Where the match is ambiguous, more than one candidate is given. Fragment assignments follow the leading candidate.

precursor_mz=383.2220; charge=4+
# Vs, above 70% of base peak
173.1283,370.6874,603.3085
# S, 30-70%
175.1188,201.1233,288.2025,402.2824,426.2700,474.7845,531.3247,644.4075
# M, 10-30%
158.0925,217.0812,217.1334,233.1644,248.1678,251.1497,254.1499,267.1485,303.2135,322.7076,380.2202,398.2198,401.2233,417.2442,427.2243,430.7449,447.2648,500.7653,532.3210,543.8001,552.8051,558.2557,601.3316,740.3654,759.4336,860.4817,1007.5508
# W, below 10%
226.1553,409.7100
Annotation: 175.1188 (y1+) | 303.2135 (y2+) | 402.2824 (y3+) | 531.3247 (y4+) | 644.4075 (y5+) | 322.7076 (y5++) | 759.4336 (y6+) | 380.2202 (y6++) | 860.4817 (y7+) | 430.7449 (y7++) | 1007.5508 (y8+) | 552.8051 (y9++) | 601.3316 (y10++) | 401.2233 (y10+++) | 201.1233 (b2+) | 426.2700 (b4+) | 158.0925 (y1-NH3+) | 543.8001 (y9-H2O++) | 173.1283 (a2+) | 217.0812 (internal TD) | 226.1553 (internal KP) | 558.2557 (internal PPFTD)
Candidate peptides: {"SIKPPFTDIEVKR": 0.99}
Monoisotopic mass: 1528.8613 Da; Error: -1.6 ppm; Backbone bonds with an ion: 11 of 12; Source protein: Glycine betaine transporter (opuD, Q5LNL7); Position in protein: 2-14; Protein's organism: Ruegeria pomeroyi

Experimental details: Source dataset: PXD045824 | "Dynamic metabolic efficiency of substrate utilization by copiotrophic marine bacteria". The study covers Alteromonas macleodii and Ruegeria pomeroyi DSS-3. Sample conditions: strain: DSS-3; material: cells; medium: acetate. Enzyme: trypsin. Instrument used: Orbitrap Fusion.